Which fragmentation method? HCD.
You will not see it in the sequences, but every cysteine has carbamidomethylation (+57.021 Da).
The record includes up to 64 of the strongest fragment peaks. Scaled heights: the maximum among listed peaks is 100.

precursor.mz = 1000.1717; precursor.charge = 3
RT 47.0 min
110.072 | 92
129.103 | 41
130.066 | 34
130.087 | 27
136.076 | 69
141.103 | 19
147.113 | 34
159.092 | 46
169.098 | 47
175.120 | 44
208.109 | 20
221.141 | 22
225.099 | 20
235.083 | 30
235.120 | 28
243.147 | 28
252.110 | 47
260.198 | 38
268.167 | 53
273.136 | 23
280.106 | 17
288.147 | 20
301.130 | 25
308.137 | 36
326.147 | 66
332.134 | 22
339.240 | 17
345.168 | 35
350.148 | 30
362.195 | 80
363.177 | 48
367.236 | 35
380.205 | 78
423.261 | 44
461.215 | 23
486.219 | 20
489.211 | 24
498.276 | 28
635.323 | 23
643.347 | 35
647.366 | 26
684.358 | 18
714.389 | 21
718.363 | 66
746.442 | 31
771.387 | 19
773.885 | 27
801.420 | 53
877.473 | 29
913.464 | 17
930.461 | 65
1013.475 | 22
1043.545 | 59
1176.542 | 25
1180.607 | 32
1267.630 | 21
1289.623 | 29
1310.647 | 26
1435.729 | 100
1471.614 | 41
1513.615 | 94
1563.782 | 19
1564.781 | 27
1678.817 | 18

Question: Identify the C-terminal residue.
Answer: K (lysine).

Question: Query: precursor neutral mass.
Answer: The expression (m/z − 1.00728) × 3 evaluates to 2997.493 Da.

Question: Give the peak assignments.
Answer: Imm-H = 110.072, y_1-H2O = 129.103, y_1-NH3 = 130.087, Imm-Y = 136.076, PA-CO internal = 141.103, y_1 = 147.113, Imm-W = 159.092, PA internal = 169.098, SH internal = 225.099, HP internal = 235.120, b_2 = 243.147, NH internal = 252.110, y_2 = 260.198, PAV internal = 268.167, b_3-H2O = 362.195, b_3-NH3 = 363.177, PAVV internal = 367.236, b_3 = 380.205, y_3 = 423.261, PAVVM internal = 498.276, y_5 = 643.347, b_6 = 647.366, PAVVMW internal = 684.358, y_6 = 714.389, y_13++ = 718.363, b_7 = 746.442, b_14-NH3++ = 773.885, y_7 = 801.420, b_8 = 877.473, y_8 = 930.461, y_9 = 1043.545, y_10 = 1180.607, y_11 = 1267.630, y_13 = 1435.729, b_14 = 1563.782, y_14 = 1564.781, y_15 = 1678.817

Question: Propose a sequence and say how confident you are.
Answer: KNHPAVVMWSVANEPASHLESAGYYLK - 99%